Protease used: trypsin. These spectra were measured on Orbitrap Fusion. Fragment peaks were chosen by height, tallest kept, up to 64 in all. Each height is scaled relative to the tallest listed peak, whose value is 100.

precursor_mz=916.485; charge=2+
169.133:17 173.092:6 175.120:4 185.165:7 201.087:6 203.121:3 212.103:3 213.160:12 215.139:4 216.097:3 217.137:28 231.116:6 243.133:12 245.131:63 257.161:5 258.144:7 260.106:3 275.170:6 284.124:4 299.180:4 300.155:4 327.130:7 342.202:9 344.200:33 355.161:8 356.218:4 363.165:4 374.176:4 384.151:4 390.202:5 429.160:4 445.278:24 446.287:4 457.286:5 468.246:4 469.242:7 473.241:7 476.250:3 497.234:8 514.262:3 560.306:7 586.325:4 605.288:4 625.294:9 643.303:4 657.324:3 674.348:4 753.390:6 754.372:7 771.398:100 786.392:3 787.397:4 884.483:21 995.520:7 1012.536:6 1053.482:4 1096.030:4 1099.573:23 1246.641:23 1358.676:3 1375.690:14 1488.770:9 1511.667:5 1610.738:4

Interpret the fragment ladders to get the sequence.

The precursor at m/z 916.485 with charge 2+ has a neutral mass of 1830.955 Da.

The y series is read from the C-terminus and starts from water plus a proton (19.018):
y2 275.170: +256.152 = tentatively K + Q, order unknown
y4 445.278: +170.108 = tentatively A + V, or G + L/I, order unknown
y5 560.306: +115.028 = D
y6 674.348: +114.042 = N
y7 771.398: +97.050 = P
y8 884.483: +113.085 = L/I
y9 1012.536: +128.053 = Q
y10 1099.573: +87.037 = S
y11 1246.641: +147.068 = F
y12 1375.690: +129.049 = E
y13 1488.770: +113.080 = L/I
Last y ion to whole peptide (MH+): 343.19 = a gap that this step does not resolve

b ladder as read from the N-terminus, with a proton (1.007) as the base:
b2 245.131: +244.124 = tentatively F + P, or L/I + M, order unknown
b3 344.200: +99.069 = V
b4 457.286: +113.086 = L/I
b5 586.325: +129.039 = E

Together the steps give (244.124 Da)VLEFSQLPND(170.108 Da)(256.152 Da), with each open stretch written as its mass. Each L may be isoleucine.

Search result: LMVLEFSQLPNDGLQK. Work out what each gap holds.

- LM: calculated 244.125, observed 244.124
- GL: calculated 170.106, observed 170.108
- QK: calculated 256.154, observed 256.152
Calculated mass 1830.955 Da; observed 1830.955 Da.

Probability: 0.99
Ions assigned:
mz,ion
185.165,VL-CO internal
203.121,MV-CO internal
212.103,PN internal
213.160,VL internal
215.139,LE-CO internal
216.097,SQ internal
217.137,a2
231.116,MV internal
243.133,LE internal
245.131,b2
257.161,y2-H2O
258.144,y2-NH3
275.170,y2
327.130,PND internal
342.202,VLE internal
344.200,b3
363.165,FSQ internal
384.151,PNDG internal
390.202,LEF internal
445.278,y4
457.286,b4
473.241,MVLE internal
476.250,FSQL internal
497.234,PNDGL internal
560.306,y5
586.325,b5
625.294,PNDGLQ internal
657.324,y6-NH3
674.348,y6
753.390,y7-H2O
754.372,y7-NH3
771.398,y7
884.483,y8
995.520,y9-NH3
1012.536,y9
1099.573,y10
1246.641,y11
1375.690,y12
1488.770,y13